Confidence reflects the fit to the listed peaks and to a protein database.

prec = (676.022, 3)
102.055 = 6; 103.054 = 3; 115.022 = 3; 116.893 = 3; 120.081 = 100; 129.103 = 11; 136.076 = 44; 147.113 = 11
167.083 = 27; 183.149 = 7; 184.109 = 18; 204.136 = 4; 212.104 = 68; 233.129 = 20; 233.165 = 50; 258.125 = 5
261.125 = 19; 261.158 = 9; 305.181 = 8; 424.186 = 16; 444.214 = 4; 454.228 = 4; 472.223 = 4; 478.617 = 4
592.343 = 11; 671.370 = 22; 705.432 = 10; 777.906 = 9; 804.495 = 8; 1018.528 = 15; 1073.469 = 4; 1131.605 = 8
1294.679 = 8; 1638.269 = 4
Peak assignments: Imm-E = 102.055, Imm-F = 120.081, y1-18 = 129.103, Imm-Y = 136.076, y1 = 147.113, int PN-28 = 184.109, y2 = 204.136, int PN = 212.104, int PY-28 = 233.129, a2 = 233.165, int PY = 261.125, b2 = 261.158, y3 = 305.181, int PYY = 424.186, y13(2+) = 777.906, y9 = 1018.528, y10 = 1131.605, y11 = 1294.679
Likeliest peptide: FLPNPYYIESMRPLTGK
Match confidence: secure, 99%
Lower-ranked matches: none found
Modified residues: none
Chemical formula: C95H144N22O25S
Bond coverage: 8 of 16
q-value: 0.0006
Source protein: Nucleotide-binding protein YvcJ (yvcJ, O06973)
Observed mass: 2025.044 Da
Residues whose order the peaks leave open: F1-L2, P3-N4, P5-Y6, E9-L14

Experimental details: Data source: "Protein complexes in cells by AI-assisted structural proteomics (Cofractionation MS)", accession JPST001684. The sample was prepared from Bacillus subtilis subsp. subtilis str. 168. Conditions of this sample: strain: 168. The protease used was trypsin. Acquired on Q Exactive.